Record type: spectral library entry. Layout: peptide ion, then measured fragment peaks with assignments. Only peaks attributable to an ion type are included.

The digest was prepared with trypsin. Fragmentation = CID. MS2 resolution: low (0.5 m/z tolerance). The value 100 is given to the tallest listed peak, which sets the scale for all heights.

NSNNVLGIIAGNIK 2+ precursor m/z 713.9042
430.09 5 b4
431.29 25 y4
432.24 5 y4 13C
484.29 3 y5-H2O
501.27 3 a5
502.32 31 y5
503.22 4 y5 13C
511.27 4 b5-H2O
512.26 20 b5-NH3
529.28 40 b5
530.24 6 b5 13C
598.29 3 y6-NH3
613.57 6 y12++
615.41 65 y6
616.42 16 y6 13C
624.36 7 b6-H2O
625.32 22 b6-NH3
626.33 4 b6-NH3 13C
642.31 15 b6
643.40 3 b6 13C
682.37 8 b7-NH3
728.46 9 y7
785.52 79 y8
786.53 29 y8 13C
794.46 8 b8-H2O
795.41 24 b8-NH3
796.40 7 b8-NH3 13C
812.42 14 b8
813.46 6 b8 13C
898.62 100 y9
899.60 43 y9 13C
925.62 8 b9
926.51 4 b9 13C
979.58 11 b10-NH3
996.61 9 b10
997.63 18 y10
998.70 5 y10 13C
1111.74 11 y11
1112.74 6 y11 13C
1167.63 3 b12
1225.75 6 y12
1226.80 3 y12 13C
1280.61 5 b13
Assignment confidence: near certain